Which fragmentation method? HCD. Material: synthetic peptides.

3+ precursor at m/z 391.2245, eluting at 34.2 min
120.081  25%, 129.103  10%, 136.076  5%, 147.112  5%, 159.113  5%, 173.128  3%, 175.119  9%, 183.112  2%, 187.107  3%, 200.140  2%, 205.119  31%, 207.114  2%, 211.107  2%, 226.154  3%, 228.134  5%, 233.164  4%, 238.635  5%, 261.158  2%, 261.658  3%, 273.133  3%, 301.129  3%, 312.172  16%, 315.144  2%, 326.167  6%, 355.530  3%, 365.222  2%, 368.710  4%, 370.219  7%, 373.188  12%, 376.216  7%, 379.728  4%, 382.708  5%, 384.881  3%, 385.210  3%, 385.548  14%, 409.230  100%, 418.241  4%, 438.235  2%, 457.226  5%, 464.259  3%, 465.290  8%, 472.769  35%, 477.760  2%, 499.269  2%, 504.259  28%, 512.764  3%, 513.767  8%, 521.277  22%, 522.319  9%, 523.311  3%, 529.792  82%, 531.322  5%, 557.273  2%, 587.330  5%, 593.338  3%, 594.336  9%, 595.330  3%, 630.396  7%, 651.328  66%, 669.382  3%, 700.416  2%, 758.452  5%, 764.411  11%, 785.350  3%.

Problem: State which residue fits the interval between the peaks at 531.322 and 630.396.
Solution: Measured gap 99.074 versus residue mass 99.068: a match to valine (V).

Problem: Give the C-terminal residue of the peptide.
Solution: Arginine, written R.

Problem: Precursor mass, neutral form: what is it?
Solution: Subtract 1.00728 from the m/z and multiply the result by 3: 1170.652 Da.

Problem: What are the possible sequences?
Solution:
  INWQVLKDR (prob. 99%)

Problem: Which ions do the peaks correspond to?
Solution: [(175.119, "y1"), (200.140, "a2"), (211.107, "b2-NH3"), (228.134, "b2"), (379.728, "y6++"), (385.548, "parent-NH3+++"), (418.241, "y3"), (464.259, "y7-NH3++"), (472.769, "y7++"), (499.269, "b8++"), (521.277, "y8-NH3++"), (529.792, "y8++"), (531.322, "y4"), (630.396, "y5"), (758.452, "y6")]

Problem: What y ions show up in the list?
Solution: y1, y3, y4, y5, y6, y7 and y8.